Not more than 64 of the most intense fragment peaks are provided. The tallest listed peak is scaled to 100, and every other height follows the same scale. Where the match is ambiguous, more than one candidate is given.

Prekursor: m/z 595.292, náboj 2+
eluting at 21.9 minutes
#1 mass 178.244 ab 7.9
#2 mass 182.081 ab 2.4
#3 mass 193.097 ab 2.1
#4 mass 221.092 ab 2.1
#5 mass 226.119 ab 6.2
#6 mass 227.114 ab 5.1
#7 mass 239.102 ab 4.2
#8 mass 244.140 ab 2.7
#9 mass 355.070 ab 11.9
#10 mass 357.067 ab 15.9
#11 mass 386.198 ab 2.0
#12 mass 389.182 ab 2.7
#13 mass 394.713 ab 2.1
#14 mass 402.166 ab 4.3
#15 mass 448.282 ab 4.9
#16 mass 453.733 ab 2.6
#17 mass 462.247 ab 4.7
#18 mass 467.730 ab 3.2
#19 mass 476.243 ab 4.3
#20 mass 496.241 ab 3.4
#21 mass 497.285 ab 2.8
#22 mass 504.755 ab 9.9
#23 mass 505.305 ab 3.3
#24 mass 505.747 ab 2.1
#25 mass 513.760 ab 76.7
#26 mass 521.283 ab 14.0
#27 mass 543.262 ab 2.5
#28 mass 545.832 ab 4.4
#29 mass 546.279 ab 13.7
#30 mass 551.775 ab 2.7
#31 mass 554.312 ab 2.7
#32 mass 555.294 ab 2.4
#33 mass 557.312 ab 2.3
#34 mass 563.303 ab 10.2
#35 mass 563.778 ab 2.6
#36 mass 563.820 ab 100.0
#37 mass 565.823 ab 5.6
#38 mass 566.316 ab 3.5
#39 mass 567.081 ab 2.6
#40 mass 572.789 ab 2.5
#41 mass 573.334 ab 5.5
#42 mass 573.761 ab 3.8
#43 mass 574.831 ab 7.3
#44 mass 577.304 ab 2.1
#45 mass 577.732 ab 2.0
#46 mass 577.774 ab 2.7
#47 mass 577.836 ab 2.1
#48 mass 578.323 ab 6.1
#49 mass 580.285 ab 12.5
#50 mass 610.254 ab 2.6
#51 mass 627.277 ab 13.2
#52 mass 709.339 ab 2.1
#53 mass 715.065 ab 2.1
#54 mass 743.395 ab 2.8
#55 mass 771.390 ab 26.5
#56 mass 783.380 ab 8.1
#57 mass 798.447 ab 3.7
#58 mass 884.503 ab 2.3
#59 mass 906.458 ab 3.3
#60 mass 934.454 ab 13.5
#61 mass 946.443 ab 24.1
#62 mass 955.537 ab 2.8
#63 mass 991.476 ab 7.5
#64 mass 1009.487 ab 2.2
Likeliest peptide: SRYRPQYGY - high
PTMs: none | Bonds covered: 7 of 8 | Source protein: E3 ubiquitin-protein ligase TRIM22 (TRIM22, Q8IYM9) | Protein positions: 399-407 | Order taken from the database: P5-Q6
Explained peaks:
#1 mass 178.244 ab 7.9 ann n/a
#2 mass 182.081 ab 2.4 ann y1
#3 mass 193.097 ab 2.1 ann n/a
#4 mass 221.092 ab 2.1 ann y2-H2O
#5 mass 226.119 ab 6.2 ann n/a
#6 mass 227.114 ab 5.1 ann b2-NH3
#7 mass 239.102 ab 4.2 ann y2
#8 mass 244.140 ab 2.7 ann b2
#9 mass 355.070 ab 11.9 ann n/a
#10 mass 357.067 ab 15.9 ann n/a
#11 mass 386.198 ab 2.0 ann b6-NH3++
#12 mass 389.182 ab 2.7 ann int PQY
#13 mass 394.713 ab 2.1 ann b6++
#14 mass 402.166 ab 4.3 ann y3
#15 mass 448.282 ab 4.9 ann n/a
#16 mass 453.733 ab 2.6 ann n/a
#17 mass 462.247 ab 4.7 ann n/a
#18 mass 467.730 ab 3.2 ann b7-NH3++
#19 mass 476.243 ab 4.3 ann b7++
#20 mass 496.241 ab 3.4 ann b8-NH3++
#21 mass 497.285 ab 2.8 ann n/a
#22 mass 504.755 ab 9.9 ann b8++
#23 mass 505.305 ab 3.3 ann n/a
#24 mass 505.747 ab 2.1 ann n/a
#25 mass 513.760 ab 76.7 ann n/a
#26 mass 521.283 ab 14.0 ann n/a
#27 mass 543.262 ab 2.5 ann y8-NH3++
#28 mass 545.832 ab 4.4 ann n/a
#29 mass 546.279 ab 13.7 ann b4-NH3
#30 mass 551.775 ab 2.7 ann y8++
#31 mass 554.312 ab 2.7 ann n/a
#32 mass 555.294 ab 2.4 ann n/a
#33 mass 557.312 ab 2.3 ann n/a
#34 mass 563.303 ab 10.2 ann b4
#35 mass 563.778 ab 2.6 ann n/a
#36 mass 563.820 ab 100.0 ann n/a
#37 mass 565.823 ab 5.6 ann n/a
#38 mass 566.316 ab 3.5 ann n/a
#39 mass 567.081 ab 2.6 ann n/a
#40 mass 572.789 ab 2.5 ann n/a
#41 mass 573.334 ab 5.5 ann n/a
#42 mass 573.761 ab 3.8 ann n/a
#43 mass 574.831 ab 7.3 ann n/a
#44 mass 577.304 ab 2.1 ann n/a
#45 mass 577.732 ab 2.0 ann n/a
#46 mass 577.774 ab 2.7 ann n/a
#47 mass 577.836 ab 2.1 ann n/a
#48 mass 578.323 ab 6.1 ann n/a
#49 mass 580.285 ab 12.5 ann n/a
#50 mass 610.254 ab 2.6 ann y5-NH3
#51 mass 627.277 ab 13.2 ann y5
#52 mass 709.339 ab 2.1 ann n/a
#53 mass 715.065 ab 2.1 ann n/a
#54 mass 743.395 ab 2.8 ann n/a
#55 mass 771.390 ab 26.5 ann b6-NH3
#56 mass 783.380 ab 8.1 ann y6
#57 mass 798.447 ab 3.7 ann n/a
#58 mass 884.503 ab 2.3 ann n/a
#59 mass 906.458 ab 3.3 ann n/a
#60 mass 934.454 ab 13.5 ann b7-NH3
#61 mass 946.443 ab 24.1 ann y7
#62 mass 955.537 ab 2.8 ann n/a
#63 mass 991.476 ab 7.5 ann b8-NH3
#64 mass 1009.487 ab 2.2 ann n/a

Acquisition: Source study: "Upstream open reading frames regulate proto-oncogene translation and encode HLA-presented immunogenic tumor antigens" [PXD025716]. In terms of species, the sample is from Homo sapiens. The sample: material: CD34-enriched hematopoietic progenitor cells from mobilized blood; clinical group: benign (no hematological malignancy); extract: HLA class I peptides (W6/32 immunoaffinity); method: nano-LC-MS/MS, Orbitrap Fusion Lumos, CID, positive. The analysis was done without digesting the sample with a protease. Fragmentation was carried out by CID.